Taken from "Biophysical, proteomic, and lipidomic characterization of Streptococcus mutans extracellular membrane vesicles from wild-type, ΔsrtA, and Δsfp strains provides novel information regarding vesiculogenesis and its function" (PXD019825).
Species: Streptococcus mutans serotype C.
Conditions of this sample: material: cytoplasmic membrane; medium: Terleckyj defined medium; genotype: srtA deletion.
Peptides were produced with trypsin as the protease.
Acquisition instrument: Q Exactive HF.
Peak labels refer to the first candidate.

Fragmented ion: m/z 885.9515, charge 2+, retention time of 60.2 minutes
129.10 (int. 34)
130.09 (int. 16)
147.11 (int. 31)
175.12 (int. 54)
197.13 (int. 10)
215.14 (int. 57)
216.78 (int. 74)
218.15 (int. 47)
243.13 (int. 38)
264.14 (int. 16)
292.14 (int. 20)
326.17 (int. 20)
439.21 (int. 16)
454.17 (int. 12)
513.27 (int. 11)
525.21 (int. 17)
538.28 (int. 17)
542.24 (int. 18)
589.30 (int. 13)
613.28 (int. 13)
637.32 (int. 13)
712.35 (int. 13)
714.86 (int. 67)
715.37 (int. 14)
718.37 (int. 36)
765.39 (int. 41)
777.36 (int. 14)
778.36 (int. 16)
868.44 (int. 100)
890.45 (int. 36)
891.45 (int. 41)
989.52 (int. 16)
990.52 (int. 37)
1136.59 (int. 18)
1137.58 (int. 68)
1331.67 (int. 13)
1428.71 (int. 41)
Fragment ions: 147.11 [y1], 218.15 [y2], 777.36 [y7], 890.45 [y8], 989.52 [y9], 1136.59 [y10], 637.32 [y11^2+], 243.13 [b2], 129.10 [y1-H2O], 130.09 [y1-NH3], 326.17 [b3-H2O], 215.14 [a2], 292.14 [int(PGH)], 439.21 [int(PGHF)], 538.28 [int(PGHFV)]
Assignment: EITPGHFVLATEEEAK
Confidence in the match: 0.99
Mods: none | Explained intensity: 35% | Cleavages seen: 8 of 15 | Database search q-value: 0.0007 | Protein: Oligopeptide transport ATP-binding protein OppF (oppF, P72479)